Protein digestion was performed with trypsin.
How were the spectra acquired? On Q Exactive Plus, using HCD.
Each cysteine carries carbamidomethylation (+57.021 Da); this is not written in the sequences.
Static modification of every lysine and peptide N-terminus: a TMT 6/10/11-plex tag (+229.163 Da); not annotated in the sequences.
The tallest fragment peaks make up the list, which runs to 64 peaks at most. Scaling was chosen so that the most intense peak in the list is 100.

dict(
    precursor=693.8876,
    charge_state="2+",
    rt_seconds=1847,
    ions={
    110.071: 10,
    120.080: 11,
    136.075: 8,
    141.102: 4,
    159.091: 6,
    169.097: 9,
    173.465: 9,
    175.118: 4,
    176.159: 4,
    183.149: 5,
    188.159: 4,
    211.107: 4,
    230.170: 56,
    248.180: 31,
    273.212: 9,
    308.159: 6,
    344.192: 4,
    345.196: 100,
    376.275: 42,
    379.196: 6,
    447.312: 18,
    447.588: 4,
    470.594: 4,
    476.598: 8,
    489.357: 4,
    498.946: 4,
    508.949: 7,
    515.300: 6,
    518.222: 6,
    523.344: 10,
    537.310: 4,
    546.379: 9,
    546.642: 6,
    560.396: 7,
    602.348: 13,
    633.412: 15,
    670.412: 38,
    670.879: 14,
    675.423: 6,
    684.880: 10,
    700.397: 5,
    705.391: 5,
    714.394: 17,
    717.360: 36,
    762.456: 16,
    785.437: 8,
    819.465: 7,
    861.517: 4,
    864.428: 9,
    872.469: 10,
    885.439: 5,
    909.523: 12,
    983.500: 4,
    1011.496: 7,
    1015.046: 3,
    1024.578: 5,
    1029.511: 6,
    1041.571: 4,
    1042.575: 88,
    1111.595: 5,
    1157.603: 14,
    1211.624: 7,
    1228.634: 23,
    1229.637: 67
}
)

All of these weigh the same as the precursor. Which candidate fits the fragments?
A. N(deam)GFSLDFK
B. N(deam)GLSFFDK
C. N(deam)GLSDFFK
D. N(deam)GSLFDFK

The answer is C.

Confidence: 0.99
Labelled peaks:
345.196	b1
1042.575	y7
230.170	whole tag
376.275	y1
670.412	y3
717.360	b5
120.080	immonium F
872.469	y5
684.880	precursor-H2O²⁺
523.344	y2
864.428	b6
785.437	y4
1011.496	b7
515.300	b3
983.500	a7